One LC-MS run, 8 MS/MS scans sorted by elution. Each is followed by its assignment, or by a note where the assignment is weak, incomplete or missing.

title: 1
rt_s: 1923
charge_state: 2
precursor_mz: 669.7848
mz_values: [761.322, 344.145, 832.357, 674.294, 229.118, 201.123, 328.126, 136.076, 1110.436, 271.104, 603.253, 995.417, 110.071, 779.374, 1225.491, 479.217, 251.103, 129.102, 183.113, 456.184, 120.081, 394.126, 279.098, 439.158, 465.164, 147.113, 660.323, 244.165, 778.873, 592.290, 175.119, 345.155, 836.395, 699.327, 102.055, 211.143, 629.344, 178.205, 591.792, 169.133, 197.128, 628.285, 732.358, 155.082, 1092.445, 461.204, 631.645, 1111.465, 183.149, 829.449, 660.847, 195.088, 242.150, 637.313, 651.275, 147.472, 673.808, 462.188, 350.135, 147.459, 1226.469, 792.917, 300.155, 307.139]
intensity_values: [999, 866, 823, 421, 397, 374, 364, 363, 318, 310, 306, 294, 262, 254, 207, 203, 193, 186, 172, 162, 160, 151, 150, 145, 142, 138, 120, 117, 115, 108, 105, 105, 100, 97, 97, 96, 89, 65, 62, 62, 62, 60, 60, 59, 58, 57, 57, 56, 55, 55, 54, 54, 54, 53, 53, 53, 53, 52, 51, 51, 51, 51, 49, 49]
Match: LDDYASAFQGHD
Assignment confidence: almost certain
Not ruled out: none
PTMs: none; Molecular formula: C58H79N15O22; Calculated mass: 1337.5524 Da; Error: +2.0 ppm; Cleavages seen: 9 of 11; Measured neutral mass: 1337.555 Da
Fragment matches: 110.071 -> imm(H), 120.081 -> imm(F), 136.076 -> imm(Y), 195.088 -> internal-GH, 201.123 -> a2+, 229.118 -> b2+, 251.103 -> internal-DY-CO, 271.104 -> y2+, 279.098 -> internal-DY, 328.126 -> y3+, 344.145 -> b3+, 350.135 -> internal-DYA, 394.126 -> internal-DDY, 439.158 -> y4-NH3+, 456.184 -> y4+, 465.164 -> internal-DDYA, 603.253 -> y5+, 674.294 -> y6+, 761.322 -> y7+, 832.357 -> y8+, 995.417 -> y9+, 1092.445 -> y10-H2O+

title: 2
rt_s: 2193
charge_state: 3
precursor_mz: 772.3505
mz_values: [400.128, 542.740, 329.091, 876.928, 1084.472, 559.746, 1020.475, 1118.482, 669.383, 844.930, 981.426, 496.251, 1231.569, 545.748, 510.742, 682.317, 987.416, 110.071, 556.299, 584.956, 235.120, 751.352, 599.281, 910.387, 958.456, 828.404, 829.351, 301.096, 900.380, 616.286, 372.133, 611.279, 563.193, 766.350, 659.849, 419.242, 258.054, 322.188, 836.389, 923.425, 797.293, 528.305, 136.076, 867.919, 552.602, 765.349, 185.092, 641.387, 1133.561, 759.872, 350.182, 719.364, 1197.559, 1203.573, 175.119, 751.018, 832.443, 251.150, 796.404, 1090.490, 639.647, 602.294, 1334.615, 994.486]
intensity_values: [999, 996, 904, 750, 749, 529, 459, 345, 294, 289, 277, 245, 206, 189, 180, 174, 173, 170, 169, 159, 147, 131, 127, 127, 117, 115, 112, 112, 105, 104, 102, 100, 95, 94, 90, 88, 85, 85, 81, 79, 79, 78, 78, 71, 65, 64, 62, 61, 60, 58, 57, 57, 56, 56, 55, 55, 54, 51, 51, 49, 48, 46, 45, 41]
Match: C[Pyro-carbamidomethyl]NAAYPHLAHLPSAM[Oxidation]ADSSFR
Assignment confidence: more likely than not
Not ruled out: none
Measured neutral mass: 2314.030 Da
Fragment matches: 110.071 -> imm(H), 136.076 -> imm(Y), 175.119 -> y1+, 185.092 -> internal-PS, 235.120 -> internal-PH, 251.150 -> internal-HL, 258.054 -> b2+, 301.096 -> a3+, 322.188 -> y2+, 329.091 -> b3+, 372.133 -> a4+, 400.128 -> b4+, 419.242 -> internal-PHLA, 496.251 -> y4+, 510.742 -> y10-CH4SO++, 542.740 -> y10++, 556.299 -> internal-PHLAH, 559.746 -> b10++, 563.193 -> b5+, 599.281 -> y11++, 611.279 -> y5+, 616.286 -> b11++, 669.383 -> internal-PHLAHL, 682.317 -> y6+, 751.018 -> precursor-CH4SO+++, 751.352 -> y14-NH3++, 759.872 -> y14++, 765.349 -> y7-CH4SO+, 766.350 -> precursor-H2O+++, 796.404 -> y15-CH4SO++, 828.404 -> y15++, 829.351 -> y7+, 836.389 -> y8-CH4SO+, 844.930 -> y16-CH4SO++, 867.919 -> y16-H2O++, 876.928 -> y16++, 900.380 -> y8+, 910.387 -> b8+, 923.425 -> y9-CH4SO+, 958.456 -> y17++, 981.426 -> b9+, 987.416 -> y9+, 1020.475 -> y10-CH4SO+, 1084.472 -> y10+, 1090.490 -> a10+, 1118.482 -> b10+, 1133.561 -> y11-CH4SO+, 1197.559 -> y11+, 1203.573 -> a11+, 1231.569 -> b11+, 1334.615 -> y12+

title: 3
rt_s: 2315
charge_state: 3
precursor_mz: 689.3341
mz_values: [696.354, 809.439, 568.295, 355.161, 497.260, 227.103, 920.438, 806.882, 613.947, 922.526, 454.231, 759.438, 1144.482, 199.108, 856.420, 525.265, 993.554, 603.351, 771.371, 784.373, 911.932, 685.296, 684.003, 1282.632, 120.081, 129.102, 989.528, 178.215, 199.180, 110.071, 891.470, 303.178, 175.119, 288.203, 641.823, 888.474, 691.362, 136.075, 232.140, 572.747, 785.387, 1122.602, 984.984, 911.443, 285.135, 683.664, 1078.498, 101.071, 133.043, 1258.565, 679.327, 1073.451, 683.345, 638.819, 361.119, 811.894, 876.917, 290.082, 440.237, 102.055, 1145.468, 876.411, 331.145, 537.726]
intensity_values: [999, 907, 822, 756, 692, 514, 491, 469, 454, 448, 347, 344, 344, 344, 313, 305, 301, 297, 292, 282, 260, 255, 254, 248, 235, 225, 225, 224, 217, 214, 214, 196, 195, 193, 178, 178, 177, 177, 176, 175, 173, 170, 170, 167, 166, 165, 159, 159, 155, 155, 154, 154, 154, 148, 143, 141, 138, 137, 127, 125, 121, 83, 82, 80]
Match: PEQVAC[Carbamidomethyl]VC[Carbamidomethyl]EALLQAGHAGR
Assignment confidence: almost certain
Not ruled out: none
PTMs: carbamidomethylation on C6 and carbamidomethylation on C8; Molecular formula: C85H140N28O28S2; Calculated mass: 2064.9833 Da; Error: -1.4 ppm; Cleavages seen: 18 of 18; Measured neutral mass: 2064.980 Da
Fragment matches: 101.071 -> imm(Q), 102.055 -> imm(E), 110.071 -> imm(H), 133.043 -> imm(C(cam)), 175.119 -> y1+, 199.108 -> a2+, 227.103 -> b2+, 232.140 -> y2+, 290.082 -> internal-C[Carbamidomethyl]E, 303.178 -> y3+, 331.145 -> internal-VAC[Carbamidomethyl], 355.161 -> b3+, 361.119 -> internal-C[Carbamidomethyl]EA, 440.237 -> y4+, 454.231 -> b4+, 497.260 -> y5+, 525.265 -> b5+, 568.295 -> y6+, 641.823 -> y12++, 679.327 -> y7-NH3+, 683.345 -> precursor-H2O+++, 683.664 -> precursor-NH3+++, 684.003 -> precursor-NH3+++ M+1, 685.296 -> b6+, 691.362 -> y13++, 696.354 -> y7+, 771.371 -> y14++, 784.373 -> b7+, 785.387 -> b7+ M+1, 806.882 -> y15++, 809.439 -> y8+, 856.420 -> y16++, 911.443 -> y17-H2O++, 911.932 -> y17-NH3++, 920.438 -> y17++, 922.526 -> y9+, 984.984 -> y18++, 993.554 -> y10+, 1073.451 -> b9+, 1122.602 -> y11+, 1144.482 -> b10+, 1145.468 -> b10+ M+1, 1282.632 -> y12+

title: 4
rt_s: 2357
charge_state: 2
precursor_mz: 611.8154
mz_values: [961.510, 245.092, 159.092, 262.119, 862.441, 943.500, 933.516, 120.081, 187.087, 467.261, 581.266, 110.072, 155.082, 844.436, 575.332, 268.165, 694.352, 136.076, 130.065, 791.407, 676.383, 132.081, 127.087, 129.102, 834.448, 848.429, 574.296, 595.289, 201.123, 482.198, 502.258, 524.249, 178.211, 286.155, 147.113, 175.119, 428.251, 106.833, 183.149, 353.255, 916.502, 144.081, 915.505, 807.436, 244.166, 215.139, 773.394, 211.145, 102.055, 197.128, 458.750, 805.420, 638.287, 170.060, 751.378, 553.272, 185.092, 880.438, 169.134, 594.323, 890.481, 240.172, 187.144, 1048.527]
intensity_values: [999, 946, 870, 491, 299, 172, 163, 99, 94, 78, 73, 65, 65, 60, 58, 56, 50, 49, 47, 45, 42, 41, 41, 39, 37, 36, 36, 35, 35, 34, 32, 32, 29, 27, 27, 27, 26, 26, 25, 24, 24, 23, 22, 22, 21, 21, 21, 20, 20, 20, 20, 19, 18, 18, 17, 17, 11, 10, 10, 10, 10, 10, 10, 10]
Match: GPLLGHTDAVWG
Assignment confidence: almost certain
Not ruled out: none
PTMs: none; Molecular formula: C56H83N15O16; Calculated mass: 1221.6142 Da; Error: +1.7 ppm; Cleavages seen: 8 of 11; Measured neutral mass: 1221.616 Da
Fragment matches: 110.072 -> imm(H), 127.087 -> a2+, 155.082 -> b2+, 159.092 -> imm(W), 183.149 -> internal-PL-CO, 211.145 -> internal-PL, 240.172 -> a3+, 262.119 -> y2+, 268.165 -> b3+, 286.155 -> internal-VW, 574.296 -> b11++, 575.332 -> b6+, 676.383 -> b7+, 773.394 -> b8-H2O+, 791.407 -> b8+, 834.448 -> a9+, 844.436 -> b9-H2O+, 862.441 -> b9+, 933.516 -> a10+, 943.500 -> b10-H2O+, 961.510 -> b10+

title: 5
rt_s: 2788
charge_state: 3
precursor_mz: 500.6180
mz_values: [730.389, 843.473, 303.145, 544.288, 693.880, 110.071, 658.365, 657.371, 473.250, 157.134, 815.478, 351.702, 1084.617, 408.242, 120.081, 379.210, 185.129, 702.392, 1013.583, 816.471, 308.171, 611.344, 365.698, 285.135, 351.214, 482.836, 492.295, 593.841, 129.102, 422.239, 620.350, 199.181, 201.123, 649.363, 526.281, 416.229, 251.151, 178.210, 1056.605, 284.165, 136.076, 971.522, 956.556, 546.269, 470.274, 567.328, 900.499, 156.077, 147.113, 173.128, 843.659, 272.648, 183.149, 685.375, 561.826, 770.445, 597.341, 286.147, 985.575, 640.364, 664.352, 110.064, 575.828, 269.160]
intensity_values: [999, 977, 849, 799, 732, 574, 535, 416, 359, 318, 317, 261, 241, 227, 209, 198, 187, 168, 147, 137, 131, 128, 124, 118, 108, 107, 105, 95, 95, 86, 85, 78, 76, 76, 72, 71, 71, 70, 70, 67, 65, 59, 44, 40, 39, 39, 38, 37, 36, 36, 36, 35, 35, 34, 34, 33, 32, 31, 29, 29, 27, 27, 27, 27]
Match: LAERPYIIAGLHF
Assignment confidence: almost certain
Not ruled out: none
PTMs: none; Molecular formula: C72H110N18O17; Calculated mass: 1498.8296 Da; Error: +1.7 ppm; Cleavages seen: 11 of 12; Measured neutral mass: 1498.832 Da
Fragment matches: 110.071 -> imm(H), 120.081 -> imm(F), 136.076 -> imm(Y), 157.134 -> a2+, 185.129 -> b2+, 251.151 -> internal-LH, 272.648 -> y5++, 284.165 -> b5++, 285.135 -> y2-H2O+, 286.147 -> internal-ER, 303.145 -> y2+, 308.171 -> internal-GLH, 365.698 -> b6++, 379.210 -> internal-AGLH, 416.229 -> y3+, 422.239 -> b7++, 470.274 -> b4+, 473.250 -> y4+, 544.288 -> y5+, 546.269 -> internal-ERPY, 567.328 -> b5+, 593.841 -> y10++, 649.363 -> y11-H2O++, 657.371 -> y6+, 658.365 -> y11++, 693.880 -> y12++, 702.392 -> a6+, 730.389 -> b6+, 815.478 -> a7+, 816.471 -> a7+ M+1, 843.473 -> b7+, 956.556 -> b8+, 1084.617 -> b10+

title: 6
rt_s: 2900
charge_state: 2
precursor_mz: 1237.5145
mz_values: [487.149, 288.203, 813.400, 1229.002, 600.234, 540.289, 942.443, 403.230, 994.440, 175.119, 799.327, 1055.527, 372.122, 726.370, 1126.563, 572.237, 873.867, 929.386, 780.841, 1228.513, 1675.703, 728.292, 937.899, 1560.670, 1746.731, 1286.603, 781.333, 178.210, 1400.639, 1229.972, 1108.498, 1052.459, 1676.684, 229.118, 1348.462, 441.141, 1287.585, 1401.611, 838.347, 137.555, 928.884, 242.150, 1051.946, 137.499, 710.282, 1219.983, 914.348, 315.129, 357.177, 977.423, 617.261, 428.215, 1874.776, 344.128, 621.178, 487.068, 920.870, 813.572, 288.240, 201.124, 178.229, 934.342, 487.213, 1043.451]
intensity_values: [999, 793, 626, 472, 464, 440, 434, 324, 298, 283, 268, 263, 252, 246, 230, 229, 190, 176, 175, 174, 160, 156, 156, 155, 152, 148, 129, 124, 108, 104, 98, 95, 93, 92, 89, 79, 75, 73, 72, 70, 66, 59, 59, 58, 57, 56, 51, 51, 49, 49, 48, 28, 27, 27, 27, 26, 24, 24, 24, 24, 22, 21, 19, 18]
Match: C[Pyro-carbamidomethyl]DLDLQADC[Carbamidomethyl]NC[Carbamidomethyl]ALESWHDIR
Assignment confidence: more likely than not
Not ruled out: none
Measured neutral mass: 2473.014 Da
Fragment matches: 175.119 -> y1+, 201.124 -> internal-DL-CO, 229.118 -> internal-DL, 242.150 -> internal-LQ, 288.203 -> y2+, 315.129 -> internal-QAD, 344.128 -> a3+, 357.177 -> internal-DLQ, 372.122 -> b3+, 403.230 -> y3+, 428.215 -> internal-DLQA, 487.149 -> b4+, 540.289 -> y4+, 572.237 -> a5+, 600.234 -> b5+, 710.282 -> b6-H2O+, 726.370 -> y5+, 728.292 -> b6+, 780.841 -> y12++, 781.333 -> y12++ M+1, 799.327 -> b7+, 813.400 -> y6+, 838.347 -> y13++, 873.867 -> y14++, 914.348 -> b8+, 928.884 -> y15-H2O++, 929.386 -> y15-NH3++, 937.899 -> y15++, 942.443 -> y7+, 994.440 -> y16++, 1043.451 -> y17-NH3++, 1051.946 -> y17++, 1052.459 -> y17++ M+1, 1055.527 -> y8+, 1108.498 -> y18++, 1126.563 -> y9+, 1228.513 -> precursor-H2O++, 1229.002 -> precursor-NH3++, 1286.603 -> y10+, 1348.462 -> b11+, 1400.639 -> y11+, 1560.670 -> y12+, 1675.703 -> y13+, 1676.684 -> y13+ M+1, 1746.731 -> y14+, 1874.776 -> y15+

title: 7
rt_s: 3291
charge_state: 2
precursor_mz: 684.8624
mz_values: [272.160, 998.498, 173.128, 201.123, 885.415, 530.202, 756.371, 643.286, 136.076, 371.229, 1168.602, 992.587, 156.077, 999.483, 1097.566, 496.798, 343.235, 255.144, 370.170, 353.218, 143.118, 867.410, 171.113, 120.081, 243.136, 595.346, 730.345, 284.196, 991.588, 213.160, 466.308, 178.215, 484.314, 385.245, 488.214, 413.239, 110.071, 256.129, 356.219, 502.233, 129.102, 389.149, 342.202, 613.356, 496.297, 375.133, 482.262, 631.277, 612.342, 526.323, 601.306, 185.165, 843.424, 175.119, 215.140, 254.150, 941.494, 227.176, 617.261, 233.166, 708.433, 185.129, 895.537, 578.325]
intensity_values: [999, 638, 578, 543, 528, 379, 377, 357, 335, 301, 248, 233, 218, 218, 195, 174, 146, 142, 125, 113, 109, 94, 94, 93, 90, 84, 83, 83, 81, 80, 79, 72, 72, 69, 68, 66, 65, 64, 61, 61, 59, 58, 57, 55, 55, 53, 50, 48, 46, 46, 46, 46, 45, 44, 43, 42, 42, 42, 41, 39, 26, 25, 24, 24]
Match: SIAVLELIC[Carbamidomethyl]DVH
Assignment confidence: almost certain
Not ruled out: none
PTMs: carbamidomethylation on C9; Molecular formula: C60H101N15O19S; Calculated mass: 1367.7119 Da; Error: -1.2 ppm; Cleavages seen: 10 of 11; Measured neutral mass: 1367.710 Da
Fragment matches: 110.071 -> imm(H), 143.118 -> internal-AV-CO, 156.077 -> y1+, 171.113 -> internal-AV, 173.128 -> a2+, 185.129 -> internal-IA, 185.165 -> internal-VL-CO, 201.123 -> b2+, 213.160 -> internal-VL, 215.140 -> internal-LE-CO, 227.176 -> internal-LI, 243.136 -> internal-LE, 254.150 -> b3-H2O+, 255.144 -> y2+, 272.160 -> b3+, 284.196 -> internal-IAV, 342.202 -> internal-VLE, 343.235 -> a4+, 353.218 -> b4-H2O+, 356.219 -> internal-LEL, 370.170 -> y3+, 371.229 -> b4+, 375.133 -> internal-C[Carbamidomethyl]DV, 389.149 -> internal-IC[Carbamidomethyl]D, 413.239 -> internal-AVLE, 484.314 -> b5+, 488.214 -> internal-IC[Carbamidomethyl]DV, 502.233 -> internal-LIC[Carbamidomethyl]D, 530.202 -> y4+, 595.346 -> b6-H2O+, 613.356 -> b6+, 643.286 -> y5+, 708.433 -> b7-H2O+, 756.371 -> y6+, 867.410 -> y7-H2O+, 885.415 -> y7+, 998.498 -> y8+, 1097.566 -> y9+, 1168.602 -> y10+

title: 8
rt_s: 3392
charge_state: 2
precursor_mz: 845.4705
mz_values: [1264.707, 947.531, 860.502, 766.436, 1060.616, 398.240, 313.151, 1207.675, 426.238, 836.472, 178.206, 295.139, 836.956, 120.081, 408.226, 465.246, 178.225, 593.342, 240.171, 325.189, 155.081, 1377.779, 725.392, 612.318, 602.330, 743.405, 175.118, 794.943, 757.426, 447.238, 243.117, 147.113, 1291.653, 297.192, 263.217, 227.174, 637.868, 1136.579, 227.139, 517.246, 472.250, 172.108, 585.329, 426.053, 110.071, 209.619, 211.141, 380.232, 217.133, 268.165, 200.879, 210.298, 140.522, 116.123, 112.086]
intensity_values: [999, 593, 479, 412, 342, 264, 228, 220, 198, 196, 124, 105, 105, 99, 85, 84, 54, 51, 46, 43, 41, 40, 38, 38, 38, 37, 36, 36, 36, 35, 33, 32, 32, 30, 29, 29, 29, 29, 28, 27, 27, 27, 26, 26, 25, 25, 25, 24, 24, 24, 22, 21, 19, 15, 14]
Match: TGPGIGFLSPAVGTLFR
Assignment confidence: almost certain
Not ruled out: none
PTMs: none; Molecular formula: C79H124N20O21; Calculated mass: 1688.9250 Da; Error: +0.9 ppm; Cleavages seen: 10 of 16; Measured neutral mass: 1688.926 Da
Fragment matches: 112.086 -> imm(R-NH3), 120.081 -> imm(F), 155.081 -> internal-GP, 175.118 -> y1+, 268.165 -> internal-PGI, 295.139 -> b4-H2O+, 313.151 -> b4+, 325.189 -> internal-GPGI, 398.240 -> a5+, 408.226 -> b5-H2O+, 426.238 -> b5+, 465.246 -> b6-H2O+, 472.250 -> internal-PGIGF, 593.342 -> y5+, 612.318 -> b7-H2O+, 725.392 -> b8-H2O+, 743.405 -> b8+, 757.426 -> y15-H2O++, 766.436 -> y15++, 794.943 -> y16++, 836.472 -> precursor-H2O++, 836.956 -> precursor-NH3++, 860.502 -> y8+, 947.531 -> y9+, 1060.616 -> y10+, 1207.675 -> y11+, 1264.707 -> y12+, 1377.779 -> y13+

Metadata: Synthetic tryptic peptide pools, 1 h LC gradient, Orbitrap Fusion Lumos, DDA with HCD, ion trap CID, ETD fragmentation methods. Conditions of this sample: run type: standard; material: synthetic tryptic peptide pool. Fragmentation method: HCD. The sample consists of synthetic peptides.